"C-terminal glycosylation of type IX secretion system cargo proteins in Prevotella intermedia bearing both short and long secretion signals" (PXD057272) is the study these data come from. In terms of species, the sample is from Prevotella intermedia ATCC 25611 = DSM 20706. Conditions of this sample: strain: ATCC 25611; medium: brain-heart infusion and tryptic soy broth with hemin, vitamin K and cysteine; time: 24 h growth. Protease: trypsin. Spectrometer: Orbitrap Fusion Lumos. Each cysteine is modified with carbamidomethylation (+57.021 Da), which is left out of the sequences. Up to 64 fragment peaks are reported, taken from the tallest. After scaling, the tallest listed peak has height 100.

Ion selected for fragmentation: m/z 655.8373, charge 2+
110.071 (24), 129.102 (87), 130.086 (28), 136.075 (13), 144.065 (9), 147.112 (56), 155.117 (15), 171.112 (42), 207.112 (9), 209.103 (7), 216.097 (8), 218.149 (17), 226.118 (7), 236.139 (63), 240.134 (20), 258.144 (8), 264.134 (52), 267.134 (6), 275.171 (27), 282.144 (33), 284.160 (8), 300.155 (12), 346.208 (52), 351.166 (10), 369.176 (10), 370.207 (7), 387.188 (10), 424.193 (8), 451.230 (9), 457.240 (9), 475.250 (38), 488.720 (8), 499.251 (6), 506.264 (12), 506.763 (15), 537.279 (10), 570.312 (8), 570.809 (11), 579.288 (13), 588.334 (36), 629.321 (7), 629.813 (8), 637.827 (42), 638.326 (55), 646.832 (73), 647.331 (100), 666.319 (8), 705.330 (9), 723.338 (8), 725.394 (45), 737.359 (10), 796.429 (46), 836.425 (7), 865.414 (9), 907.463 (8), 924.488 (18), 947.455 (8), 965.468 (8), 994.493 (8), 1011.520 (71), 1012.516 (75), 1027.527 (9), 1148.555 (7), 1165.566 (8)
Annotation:
| m/z | ion |
|---|---|
| 110.071 | immonium H |
| 129.102 | y1-H2O |
| 130.086 | y1-NH3 |
| 144.065 | a1 |
| 147.112 | y1 |
| 209.103 | int(AH) |
| 216.097 | int(SQ) |
| 218.149 | y2 |
| 258.144 | y3-NH3 |
| 275.171 | y3 |
| 282.144 | b2-H2O |
| 300.155 | b2 |
| 346.208 | y4 |
| 369.176 | b3-H2O |
| 387.188 | b3 |
| 424.193 | int(SQAH) |
| 451.230 | int(AHIE) |
| 457.240 | y5-H2O |
| 475.250 | y5 |
| 506.264 | y10^2+ |
| 506.763 | y10^2+ isotope |
| 570.312 | y11^2+ |
| 570.809 | y11^2+ isotope |
| 588.334 | y6 |
| 646.832 | precursor-H2O^2+ |
| 647.331 | precursor-NH3^2+ |
| 705.330 | b6-H2O |
| 723.338 | b6 |
| 725.394 | y7 |
| 796.429 | y8 |
| 836.425 | b7 |
| 907.463 | y9-NH3 |
| 924.488 | y9 |
| 947.455 | b8-H2O |
| 965.468 | b8 |
| 994.493 | y10-NH3 |
| 1011.520 | y10 |
| 1012.516 | y10 isotope |
Ranked matches:
1. [Acetyl]-EKSQAHIEAGAK (prob. 0.75)
2. EK[Acetyl]SQAHIEAGAK (prob. 0.05)
3. other (prob. 0.20)